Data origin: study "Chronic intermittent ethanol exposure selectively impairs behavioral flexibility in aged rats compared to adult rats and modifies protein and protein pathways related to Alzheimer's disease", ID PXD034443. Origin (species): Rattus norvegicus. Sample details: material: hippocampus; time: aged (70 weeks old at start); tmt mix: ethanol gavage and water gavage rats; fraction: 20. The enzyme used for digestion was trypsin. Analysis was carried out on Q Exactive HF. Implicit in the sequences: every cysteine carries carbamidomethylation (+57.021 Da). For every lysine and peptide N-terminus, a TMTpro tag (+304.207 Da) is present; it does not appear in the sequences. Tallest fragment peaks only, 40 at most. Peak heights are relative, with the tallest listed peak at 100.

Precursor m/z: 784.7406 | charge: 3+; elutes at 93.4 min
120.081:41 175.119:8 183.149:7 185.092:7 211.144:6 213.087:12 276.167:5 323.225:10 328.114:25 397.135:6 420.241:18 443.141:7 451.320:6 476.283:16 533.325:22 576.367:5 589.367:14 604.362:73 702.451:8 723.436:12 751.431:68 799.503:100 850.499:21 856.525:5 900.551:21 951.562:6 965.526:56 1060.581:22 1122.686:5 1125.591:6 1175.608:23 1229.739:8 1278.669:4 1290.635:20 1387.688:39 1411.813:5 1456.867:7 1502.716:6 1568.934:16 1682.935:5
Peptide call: DLAFVDPDDCTPLLTVTR
How sure: 99%
Molecular formula: C97[13C]7H167N23[15N]2O34S; Precursor mass error: -0.2 ppm; Intensity explained: 88%; Protein: Metal transporter (Cnnm1, A0A8I6G7K3); Species: Rattus norvegicus; Neutral mass: 2351.200 Da
Peak identities: 799.503: y7 | 604.362: b3 | 751.431: b4 | 965.526: b6 | 120.081: imm F | 1387.688: y12 | 328.114: int. DPD | 1175.608: y10 | 533.325: b2 | 1060.581: y9 | 850.499: b5 | 900.551: y8 | 1290.635: y11 | 420.241: b1 | 476.283: y4 | 589.367: y5 | 723.436: a4 | 213.087: int. DP | 175.119: y1 | 702.451: y6 | 185.092: int. DP-CO | 183.149: int. PL-CO | 443.141: int. DPDD | 1502.716: y13 | 211.144: int. PL | 576.367: a3 | 276.167: y2